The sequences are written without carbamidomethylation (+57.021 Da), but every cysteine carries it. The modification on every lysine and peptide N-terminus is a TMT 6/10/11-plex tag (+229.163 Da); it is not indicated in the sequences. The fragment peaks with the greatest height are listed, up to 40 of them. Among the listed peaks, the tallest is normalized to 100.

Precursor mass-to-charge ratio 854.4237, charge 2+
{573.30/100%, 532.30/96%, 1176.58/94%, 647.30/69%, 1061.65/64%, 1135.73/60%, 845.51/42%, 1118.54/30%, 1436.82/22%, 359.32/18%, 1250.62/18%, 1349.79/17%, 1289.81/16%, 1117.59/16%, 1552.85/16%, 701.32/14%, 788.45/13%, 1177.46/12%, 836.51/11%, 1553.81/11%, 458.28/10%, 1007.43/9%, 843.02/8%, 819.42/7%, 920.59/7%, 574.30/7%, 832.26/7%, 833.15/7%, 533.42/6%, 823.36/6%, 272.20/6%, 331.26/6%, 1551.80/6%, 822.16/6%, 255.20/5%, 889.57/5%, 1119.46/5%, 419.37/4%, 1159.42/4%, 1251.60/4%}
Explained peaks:
255.20: y2-NH3
272.20: y2
331.26: a1
359.32: b1
419.37: y3
458.28: b2
532.30: y4
533.42: y4 13C
573.30: b3
574.30: b3 13C
647.30: y5
701.32: b4
788.45: b5
819.42: y7
845.51: parent-H2O^2+
889.57: b6
920.59: y8
1007.43: y9
1061.65: b8
1117.59: y10-H2O
1118.54: y10-NH3
1119.46: y10-NH3 13C
1135.73: y10
1159.42: b9-NH3
1176.58: b9
1177.46: b9 13C
1250.62: y11
1251.60: y11 13C
1289.81: b10
1349.79: y12
1436.82: b11
Leading candidate: EVDQSTGDDLFPR
Estimated confidence: very strong
Modifications: only the fixed ones; Formula: C70[13C]4H115N18[15N]O27; Calculated monoisotopic mass: 1706.8314 Da; Protein: RNA helicase (PAPYR_216, A0ABQ8UV61); Location: 258-270; Taxon: Paratrimastix pyriformis; Neutral mass: 1706.833 Da

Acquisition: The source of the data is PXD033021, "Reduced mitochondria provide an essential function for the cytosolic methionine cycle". Sample species: Paratrimastix pyriformis. Sample conditions: material: cells; tmt channels: differential centrifugation subcellular fractions (LOPIT). Enzyme used for proteolysis: trypsin. MS instrument: Orbitrap Fusion | fragmentation: CID. Fragments were measured at unit resolution, so match them within 0.5 m/z.